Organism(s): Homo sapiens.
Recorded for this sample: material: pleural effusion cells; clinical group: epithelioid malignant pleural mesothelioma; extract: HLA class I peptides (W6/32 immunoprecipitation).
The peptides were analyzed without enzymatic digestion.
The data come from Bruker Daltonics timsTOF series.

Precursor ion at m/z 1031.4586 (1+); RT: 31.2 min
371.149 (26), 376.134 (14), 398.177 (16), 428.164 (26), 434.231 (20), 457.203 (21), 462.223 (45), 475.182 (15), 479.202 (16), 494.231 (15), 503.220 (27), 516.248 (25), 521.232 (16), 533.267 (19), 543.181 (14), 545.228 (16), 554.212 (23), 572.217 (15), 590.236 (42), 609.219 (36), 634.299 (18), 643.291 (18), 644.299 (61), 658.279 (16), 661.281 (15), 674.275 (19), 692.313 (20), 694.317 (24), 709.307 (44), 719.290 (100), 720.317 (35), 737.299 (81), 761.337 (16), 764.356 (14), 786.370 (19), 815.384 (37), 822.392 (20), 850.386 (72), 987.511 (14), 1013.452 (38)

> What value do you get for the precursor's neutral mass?
(m/z − 1.00728) × 1 = 1030.451 Da.

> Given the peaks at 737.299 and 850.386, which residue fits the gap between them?
Gap 113.087: leucine or isoleucine (L/I), residue mass 113.084.

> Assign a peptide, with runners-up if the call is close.
- SETAGSGFLY, 0.99

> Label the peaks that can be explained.
572.217 -> b7-H2O, 590.236 -> b7, 709.307 -> a8, 719.290 -> b8-H2O, 737.299 -> b8, 815.384 -> y8, 822.392 -> a9, 850.386 -> b9, 1013.452 -> prec-H2O

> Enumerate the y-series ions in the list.
y8.